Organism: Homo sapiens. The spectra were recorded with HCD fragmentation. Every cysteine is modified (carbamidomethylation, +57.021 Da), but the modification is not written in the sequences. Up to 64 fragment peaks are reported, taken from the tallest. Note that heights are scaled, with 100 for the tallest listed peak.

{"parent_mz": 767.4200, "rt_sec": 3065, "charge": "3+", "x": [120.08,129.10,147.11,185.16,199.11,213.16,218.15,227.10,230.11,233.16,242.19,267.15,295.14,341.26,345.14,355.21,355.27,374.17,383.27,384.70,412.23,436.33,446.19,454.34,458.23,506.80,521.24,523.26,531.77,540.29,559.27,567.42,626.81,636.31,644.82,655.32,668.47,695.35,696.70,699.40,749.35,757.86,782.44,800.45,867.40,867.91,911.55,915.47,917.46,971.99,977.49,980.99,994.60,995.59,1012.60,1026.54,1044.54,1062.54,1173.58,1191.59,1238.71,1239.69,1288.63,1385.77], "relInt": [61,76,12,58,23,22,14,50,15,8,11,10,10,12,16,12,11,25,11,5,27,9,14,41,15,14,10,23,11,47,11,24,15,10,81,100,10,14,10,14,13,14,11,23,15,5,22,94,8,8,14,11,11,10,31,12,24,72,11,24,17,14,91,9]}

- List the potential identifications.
  IVKILTQDTPEFFIDQGHAK
Reliability: highly likely, 90%

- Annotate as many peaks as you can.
  655.32 -> y6, 915.47 -> y8, 1288.63 -> y11, 644.82 -> y11^2, 129.10 -> y1-H2O, 1062.54 -> y9, 120.08 -> immonium F, 185.16 -> a2, 227.10 -> internal-PE, 540.29 -> y5, 454.34 -> b4, 1012.60 -> b9, 412.23 -> y4, 374.17 -> internal-PEF, 1044.54 -> y18^2, 567.42 -> b5, 1191.59 -> y10, 199.11 -> internal-TP, 523.26 -> y5-NH3, 213.16 -> b2, 911.55 -> b8, 1238.71 -> b11, 345.14 -> internal-TQD, 230.11 -> internal-TQ, 458.23 -> y8^2, 218.15 -> y2, 695.35 -> y12^2, 506.80 -> b9^2, 446.19 -> internal-TQDT, 749.35 -> internal-PEFFID, 341.26 -> b3, 147.11 -> y1, 355.21 -> y3, 355.27 -> internal-KIL, 242.19 -> internal-KI, 531.77 -> y9^2, 994.60 -> b9-H2O, 696.70 -> y18^3, 267.15 -> internal-FF-CO, 521.24 -> internal-PEFF, 668.47 -> b6, 295.14 -> internal-FF, 995.59 -> b9-NH3, 436.33 -> b4-H2O, 1385.77 -> b12, 971.99 -> y17-NH3^2, 384.70 -> y7^2